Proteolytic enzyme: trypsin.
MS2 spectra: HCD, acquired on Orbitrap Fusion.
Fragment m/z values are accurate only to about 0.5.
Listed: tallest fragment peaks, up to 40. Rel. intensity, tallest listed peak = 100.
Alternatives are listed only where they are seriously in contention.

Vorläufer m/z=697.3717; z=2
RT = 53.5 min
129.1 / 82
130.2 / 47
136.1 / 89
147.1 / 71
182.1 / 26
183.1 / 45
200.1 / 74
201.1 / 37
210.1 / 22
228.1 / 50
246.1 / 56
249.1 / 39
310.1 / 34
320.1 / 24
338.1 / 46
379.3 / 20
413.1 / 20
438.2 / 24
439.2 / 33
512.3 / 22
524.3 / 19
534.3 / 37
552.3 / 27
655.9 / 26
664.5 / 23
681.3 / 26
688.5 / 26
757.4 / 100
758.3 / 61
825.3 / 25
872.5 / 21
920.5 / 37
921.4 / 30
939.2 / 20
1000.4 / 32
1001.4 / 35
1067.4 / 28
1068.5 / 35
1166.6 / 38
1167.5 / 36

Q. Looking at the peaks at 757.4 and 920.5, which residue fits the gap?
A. Between the peaks lies a gap of 163.1, matching tyrosine (Y), for which the residue mass is 163.1.

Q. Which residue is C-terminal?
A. K, that is, lysine.

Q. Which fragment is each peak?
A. y(1) +K = 147.1; y(2) +V = 246.1; y(7) = 757.4; y(7)^2 = 379.3; y(8) +Y = 920.5; y(9) +F = 1067.4; y(9)^2 = 534.3; y(10) +V = 1166.6; b(2) +QV = 228.1; y(1)-H2O = 129.1; b(2)-H2O = 210.1; b(3)-NH3 = 310.1; a(2) = 200.1; parent-H2O^2 = 688.5; imm. Y = 136.1; y(7) M+1 = 758.3

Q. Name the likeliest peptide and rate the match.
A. QVVFYPEEGVVK
Confidence: firm, 99%

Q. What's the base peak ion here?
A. The m/z 757.4 peak is y(7), meaning the last 7 residues (PEEGVVK), charge 1+.

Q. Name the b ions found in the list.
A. b2.

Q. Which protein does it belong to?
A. Echinoderm microtubule associated protein like 2 L homeolog isoform X1 (eml2.L, A0A8J1LFX4), residues 209 to 220 (other genes whose proteins hold it: 3).